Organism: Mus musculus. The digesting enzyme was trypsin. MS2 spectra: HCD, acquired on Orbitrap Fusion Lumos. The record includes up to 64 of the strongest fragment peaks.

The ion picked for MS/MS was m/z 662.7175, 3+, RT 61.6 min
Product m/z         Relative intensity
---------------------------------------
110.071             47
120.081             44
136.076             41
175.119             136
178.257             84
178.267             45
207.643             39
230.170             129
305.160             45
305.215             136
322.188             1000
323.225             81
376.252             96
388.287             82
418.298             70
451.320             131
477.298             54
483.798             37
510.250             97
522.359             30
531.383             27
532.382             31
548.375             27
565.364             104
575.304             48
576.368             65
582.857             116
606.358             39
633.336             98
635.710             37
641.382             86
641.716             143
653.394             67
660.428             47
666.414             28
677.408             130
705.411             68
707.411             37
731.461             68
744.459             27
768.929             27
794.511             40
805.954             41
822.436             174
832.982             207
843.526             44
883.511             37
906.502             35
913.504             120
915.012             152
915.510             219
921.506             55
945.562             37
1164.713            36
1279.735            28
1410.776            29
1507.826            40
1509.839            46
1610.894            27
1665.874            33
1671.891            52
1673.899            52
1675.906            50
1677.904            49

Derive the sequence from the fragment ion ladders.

The precursor m/z of 662.7175 at charge 3+ translates to a neutral mass of 1985.131 Da.

Reading the y ions from the C-terminus, with water plus a proton (19.018) as the start:
y1 175.119: +156.101 = R
y2 322.188: +147.069 = F
y 633.336: +311.148 = an unread stretch
y 1164.713: +531.377 = a gap that could be K(+304.21) + V
y 1279.735: +115.022 = D
y 1410.776: +131.041 = M
y 1509.839: +99.063 = V
y 1610.894: +101.055 = T
MH+ exceeds the last y ion by 375.24, corresponding to A with the terminal +304.21

b ions read from the N-terminal end; the starting point is a proton (1.007):
b1 376.252: +375.245 = A with the terminal +304.21
b2 477.298: +101.046 = T
b3 576.368: +99.070 = V
b4 707.411: +131.043 = M
b5 822.436: +115.025 = D
b6 921.506: +99.070 = V

Between the cleavages of b 921.506 and y 633.336, by the precursor mass: 432.30 = K(+304.21)

Together the steps give (tmtpro)-ATVMDVK(tmtpro){311.148}FR, with each open stretch written as its mass.

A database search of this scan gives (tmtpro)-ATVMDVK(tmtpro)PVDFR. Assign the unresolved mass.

PVD weighs 311.148, for the gap of 311.148.
Total: 1985.127 Da calculated, 1985.131 Da from the precursor.

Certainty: 99%
Identified fragments: 175.119 -> y1; 322.188 -> y2; 633.336 -> y5; 1164.713 -> y7; 582.857 -> y7²⁺; 1279.735 -> y8; 1410.776 -> y9; 1509.839 -> y10; 1610.894 -> y11; 805.954 -> y11²⁺; 376.252 -> b1; 477.298 -> b2; 576.368 -> b3; 707.411 -> b4; 822.436 -> b5; 921.506 -> b6; 677.408 -> b7²⁺; 832.982 -> b10²⁺; 305.160 -> y2-NH3; 548.375 -> a3; 532.382 -> internal-VK(tmtpro); 744.459 -> internal-DVK(tmtpro)P; 120.081 -> imm F; 305.215 -> whole tag
Another precursor seems to contribute: (tmtpro)-LIEAVDNM(ox)LTNK(tmtpro)/3 at m/z 662.39, with 451.320 -> y1; 531.383 -> b2; 565.364 -> y2; 660.428 -> b3; 666.414 -> y3; 731.461 -> b4; 945.562 -> b6